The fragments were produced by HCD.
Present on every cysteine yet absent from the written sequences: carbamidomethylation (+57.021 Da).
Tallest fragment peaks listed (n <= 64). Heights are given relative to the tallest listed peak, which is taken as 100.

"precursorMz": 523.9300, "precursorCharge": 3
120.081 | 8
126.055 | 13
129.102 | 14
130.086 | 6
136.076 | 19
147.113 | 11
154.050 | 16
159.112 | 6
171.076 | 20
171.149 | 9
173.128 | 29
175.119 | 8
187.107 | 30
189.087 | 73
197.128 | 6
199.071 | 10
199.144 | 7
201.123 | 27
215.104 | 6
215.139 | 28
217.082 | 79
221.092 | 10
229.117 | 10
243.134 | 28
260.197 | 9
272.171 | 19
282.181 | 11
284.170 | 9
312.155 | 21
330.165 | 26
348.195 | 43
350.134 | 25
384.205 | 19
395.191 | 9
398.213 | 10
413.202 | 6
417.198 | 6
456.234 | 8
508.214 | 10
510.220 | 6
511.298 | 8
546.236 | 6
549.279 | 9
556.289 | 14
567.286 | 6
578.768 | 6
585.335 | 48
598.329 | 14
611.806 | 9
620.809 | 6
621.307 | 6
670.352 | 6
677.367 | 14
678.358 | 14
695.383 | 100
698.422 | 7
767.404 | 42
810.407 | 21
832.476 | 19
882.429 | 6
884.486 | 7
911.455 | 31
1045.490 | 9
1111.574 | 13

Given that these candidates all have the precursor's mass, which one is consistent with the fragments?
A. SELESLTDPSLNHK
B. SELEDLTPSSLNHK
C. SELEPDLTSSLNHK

A, SELESLTDPSLNHK. Per candidate, the matched b and y ions number 16 for A, 11 for B and 11 for C.

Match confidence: very strong
Peak identities:
| m/z | ion |
|---|---|
| 147.113 | y1 +K |
| 284.170 | y2 +H |
| 398.213 | y3 +N |
| 511.298 | y4 +L |
| 598.329 | y5 +S |
| 695.383 | y6 +P |
| 348.195 | y6 2+ |
| 810.407 | y7 +D |
| 911.455 | y8 +T |
| 456.234 | y8 2+ |
| 1111.574 | y10 +SL |
| 556.289 | y10 2+ |
| 620.809 | y11 2+ +E |
| 217.082 | b2 +SE |
| 330.165 | b3 +L |
| 546.236 | b5 +ES |
| 129.102 | y1-H2O |
| 130.086 | y1-NH3 |
| 678.358 | y6-NH3 |
| 611.806 | y11-H2O 2+ |
| 199.071 | b2-H2O |
| 312.155 | b3-H2O |
| 189.087 | a2 |
| 173.128 | SL-CO internal |
| 197.128 | LT-H2O internal |
| 201.123 | SL internal |
| 215.139 | LT internal |
| 243.134 | EL internal |
| 413.202 | DPSL internal |
| 417.198 | SLTD internal |
| 549.279 | PSLNH internal |
| 621.307 | y11 2+ 13C |